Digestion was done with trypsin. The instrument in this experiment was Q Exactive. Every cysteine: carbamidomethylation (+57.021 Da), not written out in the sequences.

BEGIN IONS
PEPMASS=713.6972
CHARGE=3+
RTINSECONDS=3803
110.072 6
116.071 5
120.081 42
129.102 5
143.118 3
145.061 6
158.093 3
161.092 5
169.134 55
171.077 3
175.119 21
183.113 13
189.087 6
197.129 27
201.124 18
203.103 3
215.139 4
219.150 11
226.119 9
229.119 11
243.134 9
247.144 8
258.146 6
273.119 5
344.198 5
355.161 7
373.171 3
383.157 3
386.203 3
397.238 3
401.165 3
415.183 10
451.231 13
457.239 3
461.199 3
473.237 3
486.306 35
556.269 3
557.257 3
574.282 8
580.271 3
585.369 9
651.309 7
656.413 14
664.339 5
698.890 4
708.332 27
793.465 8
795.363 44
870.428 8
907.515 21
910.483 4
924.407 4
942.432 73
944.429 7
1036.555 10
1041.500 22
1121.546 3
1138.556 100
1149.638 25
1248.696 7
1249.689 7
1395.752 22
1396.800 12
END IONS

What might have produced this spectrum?
TSTGNIAGVSIPVFSGAEFER
Reliability: 0.99
Lower-ranked matches: nothing close

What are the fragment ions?
ion	m/z
immonium F	120.08
internal-SG	145.06
y1-NH3	158.09
a2	161.09
internal-PV-CO	169.13
b2-H2O	171.08
y1	175.12
internal-SI-H2O	183.11
b2	189.09
internal-PV	197.13
internal-SI	201.12
internal-VF-CO	219.15
y3++	226.12
internal-VF	247.14
internal-TGN	273.12
internal-PVF	344.20
internal-TGNI	386.20
y3	451.23
b5	461.20
b6-H2O	556.27
b6-NH3	557.26
b6	574.28
y4	580.27
y5	651.31
y6	708.33
y7	795.36
b10-H2O	870.43
y8	942.43
y9	1041.50
y10	1138.56

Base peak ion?
It is y10 at m/z 1138.556: the last 10 residues (PVFSGAEFER), charge 1+.

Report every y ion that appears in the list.
y1, y3, y4, y5, y6, y7, y8, y9 and y10.